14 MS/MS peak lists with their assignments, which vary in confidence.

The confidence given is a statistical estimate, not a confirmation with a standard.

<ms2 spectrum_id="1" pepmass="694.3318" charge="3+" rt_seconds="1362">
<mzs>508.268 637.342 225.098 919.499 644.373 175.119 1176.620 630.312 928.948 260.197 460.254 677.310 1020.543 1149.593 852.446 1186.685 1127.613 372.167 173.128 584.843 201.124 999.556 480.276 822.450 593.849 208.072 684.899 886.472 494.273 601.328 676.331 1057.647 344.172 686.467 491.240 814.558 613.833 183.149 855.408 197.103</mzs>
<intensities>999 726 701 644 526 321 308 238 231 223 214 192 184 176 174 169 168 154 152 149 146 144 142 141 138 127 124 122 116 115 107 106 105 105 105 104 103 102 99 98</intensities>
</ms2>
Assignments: {"225.098": "b2", "919.499": "y8", "175.119": "y1", "928.948": "y15²⁺", "460.254": "y8²⁺", "1020.543": "y9", "1149.593": "y10", "372.167": "b3", "822.450": "y7", "494.273": "y4", "344.172": "a3", "855.408": "y14²⁺", "197.103": "a2"}
Putative peptide: SHFEC(cam)E(me)KETPQSLAFTR 0.35; SHFE(me)C(cam)EKETPQSLAFTR 0.35; SHFEC(cam)EK(me)ETPQSLAFTR 0.20

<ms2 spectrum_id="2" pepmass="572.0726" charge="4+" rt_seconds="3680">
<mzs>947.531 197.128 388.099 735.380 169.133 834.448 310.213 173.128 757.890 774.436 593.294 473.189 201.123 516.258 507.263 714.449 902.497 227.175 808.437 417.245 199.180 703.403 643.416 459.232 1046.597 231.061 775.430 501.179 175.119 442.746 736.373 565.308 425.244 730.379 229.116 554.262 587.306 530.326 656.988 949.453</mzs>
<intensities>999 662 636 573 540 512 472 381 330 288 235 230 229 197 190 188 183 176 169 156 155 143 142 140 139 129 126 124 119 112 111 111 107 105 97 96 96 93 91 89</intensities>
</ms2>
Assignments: {"516.258": "b9²⁺", "507.263": "b9-H2O²⁺", "714.449": "y6", "417.245": "y3", "643.416": "y5", "175.119": "y1", "587.306": "b11²⁺", "530.326": "y4"}
Putative peptide: HDH(cam)AVSLLTAASPTIALLLER 0.10; H(cam)DHAVSLLTAASPTIALLLER 0.10; (cam)-HDHAVSLLTAASPTIALLLER 0.10; HD(cam)HAVSLLTAASPTIALLLER 0.05

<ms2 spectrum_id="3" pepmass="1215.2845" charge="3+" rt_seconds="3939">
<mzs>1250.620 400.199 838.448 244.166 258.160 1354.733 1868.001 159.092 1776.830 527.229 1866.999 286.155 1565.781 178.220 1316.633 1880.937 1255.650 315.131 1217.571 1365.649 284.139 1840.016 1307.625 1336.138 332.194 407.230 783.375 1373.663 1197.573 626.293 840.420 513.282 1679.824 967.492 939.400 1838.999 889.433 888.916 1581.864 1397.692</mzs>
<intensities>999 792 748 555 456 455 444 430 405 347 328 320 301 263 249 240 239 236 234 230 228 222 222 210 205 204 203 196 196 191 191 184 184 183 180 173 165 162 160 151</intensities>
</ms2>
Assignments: {"1250.620": "y11", "400.199": "b3", "838.448": "y8", "258.160": "a2", "1868.001": "b16 iso1", "159.092": "imm W", "1776.830": "y15", "527.229": "int(PWQD)", "1866.999": "b16", "286.155": "b2", "1565.781": "y27²⁺", "1365.649": "y12", "284.139": "int(PW)", "332.194": "y4", "513.282": "b4", "967.492": "y9", "888.916": "y15²⁺"}
Putative peptide: WVNLPEESLLRPAYVVPWQDPWEPFYVAGGK at M+1 0.40

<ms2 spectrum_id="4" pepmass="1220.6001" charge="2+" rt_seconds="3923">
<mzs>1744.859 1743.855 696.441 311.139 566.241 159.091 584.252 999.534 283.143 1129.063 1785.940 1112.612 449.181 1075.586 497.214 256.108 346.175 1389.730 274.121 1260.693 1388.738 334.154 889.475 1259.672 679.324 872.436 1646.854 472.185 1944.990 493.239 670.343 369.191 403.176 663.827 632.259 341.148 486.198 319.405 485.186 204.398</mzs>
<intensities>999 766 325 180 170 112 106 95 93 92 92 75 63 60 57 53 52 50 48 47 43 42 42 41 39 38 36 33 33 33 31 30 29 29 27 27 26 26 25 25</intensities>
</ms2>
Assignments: {"1744.859": "y14 iso1", "1743.855": "y14", "696.441": "y6", "311.139": "b2", "566.241": "b4-H2O", "159.091": "imm W", "584.252": "b4", "999.534": "y8", "283.143": "a2", "1112.612": "y9", "497.214": "b3", "256.108": "int(WS-H2O)", "1389.730": "y11 iso1", "274.121": "int(WS)", "1388.738": "y11", "334.154": "int(FW)", "1259.672": "y10", "679.324": "b5-H2O", "872.436": "y14²⁺", "632.259": "int(PEEEF)", "485.186": "int(PEEE)"}
Putative peptide: YFWSIPEEEFLC(cam)E(me)PPLITR 0.90
PTMs: carbamidomethylation on C12 and methylation on E13; Error: +1.5 ppm; Order not fixed by the main ion series: Y1-F2, P6-E8, C12-E13, P14-R19

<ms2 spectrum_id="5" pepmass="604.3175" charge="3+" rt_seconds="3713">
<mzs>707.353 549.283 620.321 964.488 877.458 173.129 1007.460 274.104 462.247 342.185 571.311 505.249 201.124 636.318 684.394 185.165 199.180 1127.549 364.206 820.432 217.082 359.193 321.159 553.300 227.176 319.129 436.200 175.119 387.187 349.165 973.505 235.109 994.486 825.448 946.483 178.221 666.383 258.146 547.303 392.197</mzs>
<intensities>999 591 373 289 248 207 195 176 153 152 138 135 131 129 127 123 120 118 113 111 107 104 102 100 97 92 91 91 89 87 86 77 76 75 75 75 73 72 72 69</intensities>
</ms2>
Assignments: {"707.353": "y6", "549.283": "y4", "620.321": "y5", "964.488": "y9", "877.458": "y8", "173.129": "int(LS-CO)", "274.104": "b3", "462.247": "y3", "571.311": "b6", "201.124": "int(LS)", "684.394": "b7", "199.180": "int(IL-CO)", "1127.549": "y10", "820.432": "y7", "217.082": "b2", "359.193": "a4", "553.300": "b6-H2O", "227.176": "int(IL)", "175.119": "y1", "387.187": "b4", "349.165": "y2", "973.505": "b10-H2O", "946.483": "y9-H2O", "666.383": "b7-H2O", "258.146": "int(SGL)"}
Putative peptide: TDGILALYSGLSASLC(pam)R 0.90
PTMs: propionamide on C16; Error: +0.7 ppm; Order not fixed by the main ion series: T1-D2, L5-A6

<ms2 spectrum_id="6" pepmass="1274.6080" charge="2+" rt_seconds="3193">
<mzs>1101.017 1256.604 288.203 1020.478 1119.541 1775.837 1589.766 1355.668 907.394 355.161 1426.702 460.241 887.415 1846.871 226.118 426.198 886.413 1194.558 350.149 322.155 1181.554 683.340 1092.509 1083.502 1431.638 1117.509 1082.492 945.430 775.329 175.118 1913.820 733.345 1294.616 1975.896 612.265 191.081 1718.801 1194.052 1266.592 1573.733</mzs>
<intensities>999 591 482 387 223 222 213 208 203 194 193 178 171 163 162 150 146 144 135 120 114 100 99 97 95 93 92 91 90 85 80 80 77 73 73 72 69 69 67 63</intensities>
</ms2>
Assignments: {"460.241": "y4", "887.415": "y8 iso1", "886.413": "y8", "1181.554": "y21²⁺", "683.340": "b7-NH3"}
Putative peptide: QGSSLNLFEDVQITEPEAEPESK at M+1 0.45; QGSSLN(deam)LFEDVQITEPEAEPESK 0.15

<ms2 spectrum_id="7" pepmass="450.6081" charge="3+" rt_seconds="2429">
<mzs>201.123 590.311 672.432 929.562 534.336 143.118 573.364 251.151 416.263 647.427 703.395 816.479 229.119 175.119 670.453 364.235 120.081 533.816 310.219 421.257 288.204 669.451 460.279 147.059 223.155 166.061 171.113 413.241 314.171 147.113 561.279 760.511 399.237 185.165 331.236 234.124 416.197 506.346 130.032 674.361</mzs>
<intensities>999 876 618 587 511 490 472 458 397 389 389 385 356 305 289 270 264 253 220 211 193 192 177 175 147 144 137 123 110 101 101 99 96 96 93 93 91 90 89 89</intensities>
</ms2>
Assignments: {"590.311": "y4", "929.562": "y7", "534.336": "b5", "143.118": "a2", "251.151": "int(IH)", "416.263": "y3", "647.427": "b6", "703.395": "y5", "816.479": "y6", "175.119": "y1", "364.235": "int(IHL)", "533.816": "y8²⁺", "421.257": "b4", "288.204": "y2", "223.155": "int(IH-CO)", "171.113": "b2", "760.511": "b7", "399.237": "y3-NH3", "416.197": "int(LC(pam)Q)", "506.346": "a5"}
Putative peptide: AVIHLLLC(pam)QLR 0.90
PTMs: propionamide on C8; Error: +0.9 ppm; Order not fixed by the main ion series: A1-V2

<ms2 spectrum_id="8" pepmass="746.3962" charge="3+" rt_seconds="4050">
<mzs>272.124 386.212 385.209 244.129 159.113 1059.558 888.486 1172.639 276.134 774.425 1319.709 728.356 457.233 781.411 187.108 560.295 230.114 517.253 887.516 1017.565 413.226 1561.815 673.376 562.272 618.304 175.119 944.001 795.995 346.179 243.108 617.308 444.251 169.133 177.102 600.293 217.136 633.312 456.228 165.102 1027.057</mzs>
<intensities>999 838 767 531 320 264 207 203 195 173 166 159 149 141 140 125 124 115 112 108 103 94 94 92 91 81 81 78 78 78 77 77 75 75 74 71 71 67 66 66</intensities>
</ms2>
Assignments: {"159.113": "a2", "1059.558": "y8", "888.486": "y14²⁺", "1172.639": "y9", "774.425": "y6", "1319.709": "y10", "781.411": "y12²⁺", "187.108": "b2", "560.295": "y4", "887.516": "y7", "413.226": "y3", "1561.815": "y12", "673.376": "y5", "175.119": "y1", "944.001": "y15-NH3²⁺"}
Putative peptide: SVFQTINQFLD(cam)LTLFTHR 0.90
PTMs: carbamidomethylation on D11; Error: +1.2 ppm; Order not fixed by the main ion series: S1-V2, F3-Q4, T5-I6, N7-Q8, T16-H17

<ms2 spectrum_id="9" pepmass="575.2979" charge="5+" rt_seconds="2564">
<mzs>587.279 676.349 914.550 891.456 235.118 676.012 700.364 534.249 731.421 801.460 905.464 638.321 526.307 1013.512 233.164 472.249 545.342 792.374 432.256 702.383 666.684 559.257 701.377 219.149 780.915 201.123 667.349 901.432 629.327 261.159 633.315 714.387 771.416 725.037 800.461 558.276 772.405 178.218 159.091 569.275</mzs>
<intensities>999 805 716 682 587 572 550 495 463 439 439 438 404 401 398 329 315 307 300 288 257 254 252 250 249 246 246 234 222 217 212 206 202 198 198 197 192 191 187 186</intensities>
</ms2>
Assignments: {"587.279": "y5", "676.349": "b17³⁺ iso1", "676.012": "b17³⁺", "700.364": "y6", "638.321": "b16³⁺", "1013.512": "b17²⁺", "472.249": "y4", "559.257": "b5", "780.915": "y13²⁺", "725.037": "b18³⁺", "772.405": "y13-NH3²⁺", "159.091": "imm W", "569.275": "y5-H2O"}
Putative peptide: (carb)-MPSLSPIDKNWPSRPYLFLDSTHK 0.35

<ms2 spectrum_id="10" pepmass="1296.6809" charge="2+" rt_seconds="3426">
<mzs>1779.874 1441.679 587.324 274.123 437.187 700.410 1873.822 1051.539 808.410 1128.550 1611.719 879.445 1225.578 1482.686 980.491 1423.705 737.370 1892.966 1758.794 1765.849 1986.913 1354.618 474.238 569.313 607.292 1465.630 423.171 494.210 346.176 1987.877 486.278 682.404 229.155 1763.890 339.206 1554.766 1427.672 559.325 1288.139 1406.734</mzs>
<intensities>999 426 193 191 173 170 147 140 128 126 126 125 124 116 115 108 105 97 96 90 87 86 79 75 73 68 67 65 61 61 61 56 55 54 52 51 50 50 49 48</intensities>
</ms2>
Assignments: {"1779.874": "y15", "1441.679": "y12", "587.324": "b5", "700.410": "b6", "1128.550": "y9", "1892.966": "y16", "474.238": "int(LTC(cam)V)", "569.313": "b5-H2O", "486.278": "int(C(cam)VLL)", "682.404": "b6-H2O", "339.206": "int(LPQ)", "1554.766": "y13"}
Putative peptide: ILTC(cam)VLLPQLPSEPTC(cam)QE(me)NLPR 0.35

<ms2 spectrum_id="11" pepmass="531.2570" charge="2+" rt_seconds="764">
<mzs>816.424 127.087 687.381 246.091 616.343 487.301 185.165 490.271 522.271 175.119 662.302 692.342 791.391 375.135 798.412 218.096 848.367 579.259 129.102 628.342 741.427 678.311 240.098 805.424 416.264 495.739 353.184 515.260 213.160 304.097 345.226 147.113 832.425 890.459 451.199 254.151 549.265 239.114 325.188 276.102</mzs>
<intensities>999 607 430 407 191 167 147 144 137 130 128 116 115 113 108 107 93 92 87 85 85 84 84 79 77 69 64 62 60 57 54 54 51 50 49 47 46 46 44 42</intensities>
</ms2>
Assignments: {"816.424": "y8", "687.381": "y7", "246.091": "b2", "616.343": "y6", "487.301": "y5", "175.119": "y1", "375.135": "b3", "798.412": "y8-H2O", "218.096": "a2", "416.264": "y4", "345.226": "y3"}
Putative peptide: (carb)-AMEAEAAGLR 0.50

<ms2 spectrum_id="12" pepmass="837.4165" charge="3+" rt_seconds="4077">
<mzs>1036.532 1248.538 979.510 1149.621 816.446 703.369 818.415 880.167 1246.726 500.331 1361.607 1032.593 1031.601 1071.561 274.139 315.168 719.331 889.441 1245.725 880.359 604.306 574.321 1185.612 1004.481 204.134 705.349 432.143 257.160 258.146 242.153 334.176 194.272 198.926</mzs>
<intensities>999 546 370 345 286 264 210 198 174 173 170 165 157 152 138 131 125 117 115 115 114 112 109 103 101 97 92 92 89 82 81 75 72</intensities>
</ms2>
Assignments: {"1036.532": "y8", "1248.538": "b12", "979.510": "y7", "1149.621": "y9", "816.446": "y6", "703.369": "y5", "818.415": "b8", "1361.607": "b13", "719.331": "b7", "889.441": "b9", "604.306": "b6", "574.321": "y4", "1004.481": "b10", "257.160": "a3", "258.146": "y2-NH3", "334.176": "int(LGY)"}
Putative peptide: VGQTAFDVADEDILGYLEE(cam)LQK 0.65

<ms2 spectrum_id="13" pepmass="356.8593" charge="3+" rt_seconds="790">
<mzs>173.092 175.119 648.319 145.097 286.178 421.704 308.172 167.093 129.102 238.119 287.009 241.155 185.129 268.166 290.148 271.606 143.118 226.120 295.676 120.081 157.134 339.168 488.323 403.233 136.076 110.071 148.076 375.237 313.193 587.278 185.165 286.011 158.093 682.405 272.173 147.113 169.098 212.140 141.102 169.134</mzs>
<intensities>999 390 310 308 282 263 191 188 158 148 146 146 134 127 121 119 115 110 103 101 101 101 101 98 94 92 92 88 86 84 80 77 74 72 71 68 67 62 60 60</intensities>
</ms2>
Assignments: {"175.119": "y1", "648.319": "y6", "421.704": "y7²⁺", "290.148": "y2", "403.233": "y3", "110.071": "imm H", "158.093": "y1-NH3"}
Putative peptide: ILH(cam)GGMIDR 0.60; ILHGGM(cam)IDR 0.10

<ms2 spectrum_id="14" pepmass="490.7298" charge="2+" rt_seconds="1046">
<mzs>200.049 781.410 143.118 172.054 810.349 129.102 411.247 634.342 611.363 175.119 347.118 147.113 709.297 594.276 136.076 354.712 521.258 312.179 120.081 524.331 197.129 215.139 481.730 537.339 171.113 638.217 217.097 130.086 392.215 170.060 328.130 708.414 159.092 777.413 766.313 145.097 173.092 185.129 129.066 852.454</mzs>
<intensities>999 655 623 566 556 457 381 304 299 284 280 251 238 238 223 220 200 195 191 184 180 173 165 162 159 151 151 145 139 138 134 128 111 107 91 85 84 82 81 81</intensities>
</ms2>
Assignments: {"143.118": "a2", "810.349": "y6", "129.102": "y1-H2O", "147.113": "y1", "709.297": "y5", "594.276": "y4", "481.730": "precursor-H2O²⁺", "171.113": "b2", "130.086": "y1-NH3"}
Putative peptide: GLTDC(cam)C(pam)LK 0.75

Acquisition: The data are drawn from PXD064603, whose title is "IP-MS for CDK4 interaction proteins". Sample source (organism): Homo sapiens. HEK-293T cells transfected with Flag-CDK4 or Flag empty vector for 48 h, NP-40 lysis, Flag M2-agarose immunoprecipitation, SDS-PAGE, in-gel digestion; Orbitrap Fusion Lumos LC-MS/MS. Recorded for this sample: strain: HEK-293T; material: cells; genotype: Flag empty vector; treatment: anti-Flag immunoprecipitation; time: 48 h after transfection; extract: Flag M2-agarose pull-down, SDS-PAGE. The protease here was trypsin. Mass spectrometer: Orbitrap Fusion Lumos. Fragmentation method: HCD.